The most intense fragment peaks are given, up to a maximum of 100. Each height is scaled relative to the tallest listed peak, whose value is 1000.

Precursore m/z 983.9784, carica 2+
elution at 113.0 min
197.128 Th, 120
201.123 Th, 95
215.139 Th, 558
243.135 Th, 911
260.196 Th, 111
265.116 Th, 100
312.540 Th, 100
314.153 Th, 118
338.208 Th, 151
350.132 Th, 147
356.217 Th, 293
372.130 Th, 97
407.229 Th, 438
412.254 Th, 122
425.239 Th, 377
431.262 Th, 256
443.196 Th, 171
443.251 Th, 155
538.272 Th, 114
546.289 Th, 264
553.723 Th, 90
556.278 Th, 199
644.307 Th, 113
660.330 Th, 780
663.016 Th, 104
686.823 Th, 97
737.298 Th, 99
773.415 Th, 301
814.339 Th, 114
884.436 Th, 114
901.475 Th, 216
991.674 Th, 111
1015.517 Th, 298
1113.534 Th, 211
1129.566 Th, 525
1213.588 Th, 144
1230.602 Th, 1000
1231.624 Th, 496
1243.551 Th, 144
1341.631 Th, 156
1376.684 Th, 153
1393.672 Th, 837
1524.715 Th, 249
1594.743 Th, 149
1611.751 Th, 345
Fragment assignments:
| m/z | ion |
|---|---|
| 260.196 | y(2) |
| 431.262 | y(4) |
| 546.289 | y(5) |
| 660.330 | y(6) |
| 773.415 | y(7) |
| 901.475 | y(8) |
| 1015.517 | y(9) |
| 1129.566 | y(10) |
| 1230.602 | y(11) |
| 1393.672 | y(12) |
| 1524.715 | y(13) |
| 1611.751 | y(14) |
| 243.135 | b(2) |
| 356.217 | b(3) |
| 443.251 | b(4) |
| 1213.588 | y(11)-NH3 |
| 338.208 | b(3)-H2O |
| 425.239 | b(4)-H2O |
| 556.278 | b(5)-H2O |
| 215.139 | a(2) |
| 201.123 | internal-LS |
Best hit: EILSMYTNNQINDGNLK
Posterior probability: 99%
Mods: none
Theoretical neutral mass: 1965.9466 Da
Intensity explained: 69%
Bond coverage: 13 of 16
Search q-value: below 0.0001
Source protein: GGDEF domain-containing protein (aq_387, O66708)
Protein positions: 279-295
Organism: Aquifex aeolicus
Observed mass: 1965.942 Da

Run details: Sample species: Aquifex aeolicus. The sample: strain: VF5; material: cells; medium: SME mineral medium with thiosulfate under H2/CO2; time: late exponential phase; extract: total protein extract (5% SDS), S-Trap digestion. enzyme=trypsin. MS instrument: Q Exactive | fragmentation: HCD.